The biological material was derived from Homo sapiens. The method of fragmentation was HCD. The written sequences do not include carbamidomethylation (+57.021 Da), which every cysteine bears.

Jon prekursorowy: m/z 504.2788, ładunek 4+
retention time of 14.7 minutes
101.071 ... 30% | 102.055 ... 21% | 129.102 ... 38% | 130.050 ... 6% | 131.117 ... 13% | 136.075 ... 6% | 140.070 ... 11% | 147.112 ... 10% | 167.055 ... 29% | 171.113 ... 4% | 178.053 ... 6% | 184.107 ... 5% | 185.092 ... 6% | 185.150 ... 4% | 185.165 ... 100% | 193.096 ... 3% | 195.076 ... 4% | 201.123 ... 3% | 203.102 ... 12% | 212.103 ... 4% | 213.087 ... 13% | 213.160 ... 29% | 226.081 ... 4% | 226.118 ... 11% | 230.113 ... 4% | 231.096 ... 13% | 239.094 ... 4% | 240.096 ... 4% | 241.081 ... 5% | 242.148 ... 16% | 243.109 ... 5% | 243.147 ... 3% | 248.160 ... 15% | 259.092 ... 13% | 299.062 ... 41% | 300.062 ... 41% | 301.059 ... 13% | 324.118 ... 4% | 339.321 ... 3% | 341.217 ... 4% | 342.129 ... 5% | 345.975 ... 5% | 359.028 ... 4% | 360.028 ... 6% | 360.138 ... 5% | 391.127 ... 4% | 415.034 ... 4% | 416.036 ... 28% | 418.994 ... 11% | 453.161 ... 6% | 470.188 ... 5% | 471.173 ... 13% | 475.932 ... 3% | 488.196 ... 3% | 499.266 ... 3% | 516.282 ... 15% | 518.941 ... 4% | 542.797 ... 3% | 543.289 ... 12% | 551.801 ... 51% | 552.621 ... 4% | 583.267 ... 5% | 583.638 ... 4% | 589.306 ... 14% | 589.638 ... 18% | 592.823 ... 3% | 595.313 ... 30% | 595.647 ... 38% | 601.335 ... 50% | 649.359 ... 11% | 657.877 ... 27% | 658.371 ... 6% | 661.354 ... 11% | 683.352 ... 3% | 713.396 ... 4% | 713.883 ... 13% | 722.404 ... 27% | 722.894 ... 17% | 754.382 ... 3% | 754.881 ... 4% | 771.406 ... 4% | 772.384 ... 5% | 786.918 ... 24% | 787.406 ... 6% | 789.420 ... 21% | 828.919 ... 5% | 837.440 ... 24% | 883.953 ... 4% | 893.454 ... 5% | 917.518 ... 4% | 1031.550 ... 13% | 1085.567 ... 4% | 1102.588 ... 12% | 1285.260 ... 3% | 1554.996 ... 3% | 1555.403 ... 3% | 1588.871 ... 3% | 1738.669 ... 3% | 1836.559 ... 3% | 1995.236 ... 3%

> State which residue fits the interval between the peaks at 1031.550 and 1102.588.
Difference 71.038, in line with alanine (A) (residue mass 71.037).

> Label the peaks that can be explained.
- 147.112: y1+ +K
- 248.160: y2+ +T
- 661.354: y5+ +QRE
- 789.420: y6+ +Q
- 917.518: y7+ +K
- 1031.550: y8+ +N
- 516.282: y8++
- 1102.588: y9+ +A
- 551.801: y9++
- 601.335: y10++ +V
- 657.877: y11++ +L
- 722.404: y12++ +E
- 786.918: y13++ +E
- 837.440: y14++ +T
- 213.160: b2+ +VL
- 341.217: b3+ +Q
- 129.102: y1-H2O+
- 771.406: y6-H2O+
- 772.384: y6-NH3+
- 1085.567: y9-NH3+
- 542.797: y9-H2O++
- 543.289: y9-NH3++
- 592.823: y10-NH3++
- 649.359: y11-NH3++
- 713.396: y12-H2O++
- 713.883: y12-NH3++
- 185.165: a2+
- 171.113: int(VA)
- 203.102: int(TE-CO)
- 212.103: int(QT-H2O)
- 213.087: int(TE-H2O)
- 230.113: int(QT)
- 231.096: int(TE)
- 241.081: int(EE-H2O)
- 242.148: int(LQ)
- 259.092: int(EE)
- 342.129: int(TEE-H2O)
- 360.138: int(TEE)
- 488.196: int(QTEE)
- 101.071: imm. Q
- 102.055: imm. E

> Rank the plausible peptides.
#1 VLQTEELVANKQQRETK	very high

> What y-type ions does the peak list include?
y1, y2, y5, y6, y7, y8, y9, y10, y11, y12, y13 and y14.

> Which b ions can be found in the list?
b2 and b3.

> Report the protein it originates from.
Semenogelin-1 (SEMG1, P04279), residues 195 to 211.